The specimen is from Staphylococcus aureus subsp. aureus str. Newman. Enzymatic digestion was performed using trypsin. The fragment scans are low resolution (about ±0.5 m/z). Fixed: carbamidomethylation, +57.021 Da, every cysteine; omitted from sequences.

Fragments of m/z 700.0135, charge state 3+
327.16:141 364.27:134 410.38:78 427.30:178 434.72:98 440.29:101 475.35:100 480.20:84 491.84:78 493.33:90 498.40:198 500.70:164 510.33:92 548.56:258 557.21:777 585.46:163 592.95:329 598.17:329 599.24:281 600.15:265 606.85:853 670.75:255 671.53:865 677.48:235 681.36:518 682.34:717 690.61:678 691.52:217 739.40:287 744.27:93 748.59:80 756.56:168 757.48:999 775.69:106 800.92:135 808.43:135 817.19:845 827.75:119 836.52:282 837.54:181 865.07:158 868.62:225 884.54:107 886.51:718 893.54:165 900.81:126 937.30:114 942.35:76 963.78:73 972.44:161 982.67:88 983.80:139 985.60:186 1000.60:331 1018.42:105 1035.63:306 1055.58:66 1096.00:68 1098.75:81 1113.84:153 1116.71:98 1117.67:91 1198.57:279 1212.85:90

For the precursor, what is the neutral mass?
Neutral mass = 3 × (m/z − 1.00728) = 2097.019 Da.

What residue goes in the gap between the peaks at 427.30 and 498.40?
They sit 71.10 apart, and that matches alanine (A) (residue mass 71.04).

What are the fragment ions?
327.16 is b3-H2O | 427.30 is y5 | 491.84 is b8-H2O++ | 493.33 is y11++ | 498.40 is y6 | 585.46 is y7 | 598.17 is b10-H2O++ | 606.85 is b10++ | 671.53 is b11++ | 739.40 is y9-H2O | 748.59 is b13-H2O++ | 757.48 is y9 | 836.52 is b15++ | 865.07 is b16++ | 884.54 is b17-H2O++ | 886.51 is y10 | 893.54 is b17++ | 937.30 is b18++ | 942.35 is y18++ | 963.78 is b19-H2O++ | 982.67 is b8-H2O | 985.60 is y11 | 1000.60 is b8 | 1098.75 is y12 | 1212.85 is b10

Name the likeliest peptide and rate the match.
NTEK(+8)NELYLVEGDSAGGSAK(+8), probability 99%

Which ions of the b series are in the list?
b8, b10, b11, b15, b16, b17 and b18.

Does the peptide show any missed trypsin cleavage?
The peptide contains none.

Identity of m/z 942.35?
The identity of the m/z 942.35 peak is y18++: the last 18 residues (EKNELYLVEGDSAGGSAK), charge 2+.

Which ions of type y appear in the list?
y5, y6, y7, y9, y10, y11, y12 and y18.